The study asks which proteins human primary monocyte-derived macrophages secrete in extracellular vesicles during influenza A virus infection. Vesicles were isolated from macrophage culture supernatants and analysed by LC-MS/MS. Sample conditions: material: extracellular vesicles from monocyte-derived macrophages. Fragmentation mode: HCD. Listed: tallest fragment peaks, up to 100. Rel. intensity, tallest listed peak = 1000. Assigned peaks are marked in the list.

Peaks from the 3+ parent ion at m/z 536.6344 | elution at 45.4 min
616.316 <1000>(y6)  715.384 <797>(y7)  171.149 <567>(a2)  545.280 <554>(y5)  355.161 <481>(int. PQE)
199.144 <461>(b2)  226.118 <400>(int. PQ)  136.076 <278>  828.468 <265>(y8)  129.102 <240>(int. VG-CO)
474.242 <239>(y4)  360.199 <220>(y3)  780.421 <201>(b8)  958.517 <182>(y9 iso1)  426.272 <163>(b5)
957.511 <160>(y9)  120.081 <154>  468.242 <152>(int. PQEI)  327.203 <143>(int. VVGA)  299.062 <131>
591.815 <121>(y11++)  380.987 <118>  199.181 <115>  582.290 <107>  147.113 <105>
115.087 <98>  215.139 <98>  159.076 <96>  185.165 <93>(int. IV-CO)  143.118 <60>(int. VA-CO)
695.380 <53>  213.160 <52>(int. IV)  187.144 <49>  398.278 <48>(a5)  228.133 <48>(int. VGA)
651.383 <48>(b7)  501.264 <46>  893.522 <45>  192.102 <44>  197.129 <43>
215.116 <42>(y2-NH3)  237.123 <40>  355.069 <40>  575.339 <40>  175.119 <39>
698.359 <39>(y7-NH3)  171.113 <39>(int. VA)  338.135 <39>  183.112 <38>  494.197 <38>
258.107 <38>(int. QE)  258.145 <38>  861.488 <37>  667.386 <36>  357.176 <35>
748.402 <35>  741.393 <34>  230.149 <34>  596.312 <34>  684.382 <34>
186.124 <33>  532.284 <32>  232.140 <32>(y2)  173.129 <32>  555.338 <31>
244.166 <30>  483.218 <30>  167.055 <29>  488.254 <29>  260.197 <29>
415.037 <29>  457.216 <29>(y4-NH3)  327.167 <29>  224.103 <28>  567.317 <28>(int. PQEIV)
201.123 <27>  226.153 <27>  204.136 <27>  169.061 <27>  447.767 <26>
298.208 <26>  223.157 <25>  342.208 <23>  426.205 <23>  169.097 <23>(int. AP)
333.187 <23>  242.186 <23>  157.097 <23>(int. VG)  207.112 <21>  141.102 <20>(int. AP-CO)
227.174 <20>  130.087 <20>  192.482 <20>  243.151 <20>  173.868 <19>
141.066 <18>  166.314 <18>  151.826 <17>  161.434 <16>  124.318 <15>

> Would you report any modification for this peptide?
No reportable modification.

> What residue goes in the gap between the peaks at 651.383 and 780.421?
gap=129.038; residue=glutamate (E); residue mass=129.043

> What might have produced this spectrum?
{"VVVGAPQEIVAANQRG": "almost certain"}

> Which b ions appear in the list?
b2, b5, b7 and b8.